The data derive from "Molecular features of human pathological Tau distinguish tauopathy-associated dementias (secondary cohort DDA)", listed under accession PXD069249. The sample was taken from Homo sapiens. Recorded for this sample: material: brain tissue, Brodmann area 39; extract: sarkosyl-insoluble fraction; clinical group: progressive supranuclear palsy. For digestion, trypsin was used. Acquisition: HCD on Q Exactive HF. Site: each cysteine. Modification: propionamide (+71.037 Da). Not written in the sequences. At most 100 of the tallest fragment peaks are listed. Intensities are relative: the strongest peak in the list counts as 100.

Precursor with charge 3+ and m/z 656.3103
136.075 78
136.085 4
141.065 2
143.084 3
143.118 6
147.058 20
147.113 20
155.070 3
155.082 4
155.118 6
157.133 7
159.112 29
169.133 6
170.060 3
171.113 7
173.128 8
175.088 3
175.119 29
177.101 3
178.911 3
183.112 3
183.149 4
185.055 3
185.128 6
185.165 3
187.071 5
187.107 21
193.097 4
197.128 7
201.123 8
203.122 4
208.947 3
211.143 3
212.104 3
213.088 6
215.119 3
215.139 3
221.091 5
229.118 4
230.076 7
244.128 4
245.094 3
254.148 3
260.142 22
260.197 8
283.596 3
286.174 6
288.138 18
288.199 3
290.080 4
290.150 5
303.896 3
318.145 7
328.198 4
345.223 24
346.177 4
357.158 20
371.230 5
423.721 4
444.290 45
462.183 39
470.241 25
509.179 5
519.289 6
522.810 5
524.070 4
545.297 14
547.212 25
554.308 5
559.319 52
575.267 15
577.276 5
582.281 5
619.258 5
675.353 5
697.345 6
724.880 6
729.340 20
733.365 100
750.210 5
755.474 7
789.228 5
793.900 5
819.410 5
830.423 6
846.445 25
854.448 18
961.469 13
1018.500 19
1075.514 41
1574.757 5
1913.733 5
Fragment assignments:
| m/z | ion |
|---|---|
| 136.08 | imm. Y |
| 143.12 | int(GL-28) |
| 147.06 | a1 |
| 155.08 | int(PG) |
| 171.11 | int(GL) |
| 175.12 | y1 |
| 183.15 | int(LP-28) |
| 193.10 | int(GY-28) |
| 201.12 | int(DL-28) |
| 211.14 | int(LP) |
| 221.09 | int(GY) |
| 229.12 | int(DL) |
| 230.08 | int(GGD) |
| 260.14 | a2 |
| 288.14 | b2 |
| 288.20 | y2 |
| 290.08 | int(CD) |
| 318.15 | int(PGY) |
| 328.20 | y3-17 |
| 345.22 | y3 |
| 423.72 | y7^2+ |
| 444.29 | y4 |
| 462.18 | b3 |
| 547.21 | int(PGYGGD) |
| 559.32 | y5 |
| 575.27 | b4 |
| 729.34 | b6 |
| 733.37 | y6 |
| 846.45 | y7 |
| 961.47 | y8 |
| 1018.50 | y9 |
| 1075.51 | y10 |
Sequence: CLCLPGYGGDLCDVGLR - 0.99
Modified residues: only the fixed ones
Chemical formula: C83H135N23O26S3
Mass error: -1.0 ppm
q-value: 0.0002
Taxon: Homo sapiens